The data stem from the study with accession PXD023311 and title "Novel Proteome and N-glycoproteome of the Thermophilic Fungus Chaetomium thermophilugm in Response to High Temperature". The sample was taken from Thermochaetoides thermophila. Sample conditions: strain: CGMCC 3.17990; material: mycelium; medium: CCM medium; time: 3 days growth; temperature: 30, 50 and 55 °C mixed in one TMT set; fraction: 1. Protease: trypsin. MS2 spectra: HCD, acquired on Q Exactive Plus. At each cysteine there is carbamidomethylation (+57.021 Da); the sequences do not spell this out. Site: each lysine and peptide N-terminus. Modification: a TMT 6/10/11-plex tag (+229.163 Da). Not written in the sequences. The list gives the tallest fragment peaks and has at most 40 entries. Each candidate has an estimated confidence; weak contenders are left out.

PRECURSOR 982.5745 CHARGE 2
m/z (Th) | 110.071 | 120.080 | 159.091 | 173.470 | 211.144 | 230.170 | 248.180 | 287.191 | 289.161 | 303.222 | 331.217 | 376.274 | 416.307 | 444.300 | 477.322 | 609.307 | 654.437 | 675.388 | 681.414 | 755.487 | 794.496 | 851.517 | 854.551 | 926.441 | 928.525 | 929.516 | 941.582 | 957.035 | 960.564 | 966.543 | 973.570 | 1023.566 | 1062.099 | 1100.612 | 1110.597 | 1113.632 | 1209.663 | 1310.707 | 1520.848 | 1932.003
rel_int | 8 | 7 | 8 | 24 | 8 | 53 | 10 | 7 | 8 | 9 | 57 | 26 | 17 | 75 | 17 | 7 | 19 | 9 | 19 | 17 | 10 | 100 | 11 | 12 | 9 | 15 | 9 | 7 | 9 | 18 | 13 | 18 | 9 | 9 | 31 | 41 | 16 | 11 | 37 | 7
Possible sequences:
* TLPLTVSGN(+0.98)GLGFTK (confidence 99%)
Modified residues: deamidation on N9
Elemental formula: C84[13C]8H152N18[15N]2O26
Monoisotopic mass: 1963.1396 Da
Error: -2.6 ppm
Cleavages seen: 12 of 14
Precursor neutral mass: 1963.134 Da
Order not shown by the fragments: P3-L4, G12-F13
Fragment annotation:
  376.27 y1
  477.32 y2
  681.41 y4
  794.50 y5
  851.52 y6
  966.54 y7
  1023.57 y8
  1110.60 y9
  1209.66 y10
  1310.71 y11
  1520.85 y13
  331.22 b1
  444.30 b2
  654.44 b4
  755.49 b5
  854.55 b6
  941.58 b7
  1113.63 b9
  303.22 a1
  416.31 a2
  973.57 prec-H2O(2+)
  211.14 internal-LP
  120.08 imm F
  230.17 tag ion